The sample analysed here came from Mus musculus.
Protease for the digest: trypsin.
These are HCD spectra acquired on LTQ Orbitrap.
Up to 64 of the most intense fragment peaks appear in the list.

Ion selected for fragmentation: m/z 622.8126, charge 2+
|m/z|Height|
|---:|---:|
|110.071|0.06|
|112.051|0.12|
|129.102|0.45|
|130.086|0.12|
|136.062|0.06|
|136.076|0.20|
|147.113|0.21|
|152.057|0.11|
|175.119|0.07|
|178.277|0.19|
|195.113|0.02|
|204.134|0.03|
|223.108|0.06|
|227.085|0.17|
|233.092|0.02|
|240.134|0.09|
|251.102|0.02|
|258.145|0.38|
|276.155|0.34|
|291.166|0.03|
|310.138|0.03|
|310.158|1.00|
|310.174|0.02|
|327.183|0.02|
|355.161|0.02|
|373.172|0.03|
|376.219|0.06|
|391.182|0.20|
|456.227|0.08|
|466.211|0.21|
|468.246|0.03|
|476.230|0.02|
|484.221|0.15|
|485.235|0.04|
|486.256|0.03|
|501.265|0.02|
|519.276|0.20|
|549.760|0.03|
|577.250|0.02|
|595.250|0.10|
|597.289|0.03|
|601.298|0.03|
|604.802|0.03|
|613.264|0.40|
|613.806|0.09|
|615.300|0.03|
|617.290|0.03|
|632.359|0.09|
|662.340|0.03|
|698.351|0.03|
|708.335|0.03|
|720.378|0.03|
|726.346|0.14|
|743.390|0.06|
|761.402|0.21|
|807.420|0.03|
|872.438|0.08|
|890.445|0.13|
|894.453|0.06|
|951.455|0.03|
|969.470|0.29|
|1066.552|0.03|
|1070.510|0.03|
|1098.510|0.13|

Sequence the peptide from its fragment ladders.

The precursor's neutral mass is 1243.611 Da, given m/z 622.8126 and charge 2+.

y series, reading in from the C-terminus, initial value water plus a proton (19.018):
y1 147.113: +128.095 = K
y2 276.155: +129.042 = E
y3 391.182: +115.027 = D
y4 519.276: +128.094 = K
y5 632.359: +113.083 = L/I
y6 761.402: +129.043 = E
y7 890.445: +129.043 = E
From the final y ion to the whole peptide (MH+): 354.17 = K(+226.08)

b ions, from the N-terminus, starting at a proton (1.007):
b? 484.221: +483.214 = an unread stretch
b? 613.264: +129.043 = E
b? 726.346: +113.082 = L/I
b? 969.470: +243.124 = a gap consistent with D + K, or R + S
b? 1098.510: +129.040 = E
Last b ion to MH+ minus water: 128.10 = K

The match is the peptide K[Biotin]EEIKDEK. Its calculated mass is 1243.612 Da. The ladders do not distinguish L from I.

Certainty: 90%
Fragment assignments:
129.102 y1-18
613.264 b3
258.145 y2-18
276.155 y2
969.470 b6
466.211 b2-18
147.113 y1
761.402 y6
519.276 y4
391.182 y3
484.221 b2
726.346 b4
1098.510 b7
890.445 y7
130.086 y1-17
595.250 b3-18
632.359 y5
613.806 parent-18^2
456.227 a2
872.438 y7-18
743.390 y6-18
485.235 b6^2
951.455 b6-18
698.351 a4
373.172 y3-18
549.760 b7^2
708.335 b4-18
486.256 int. EIKD
1070.510 a7
501.265 y4-18
327.183 a1
476.230 b6-18^2
355.161 b4-17^2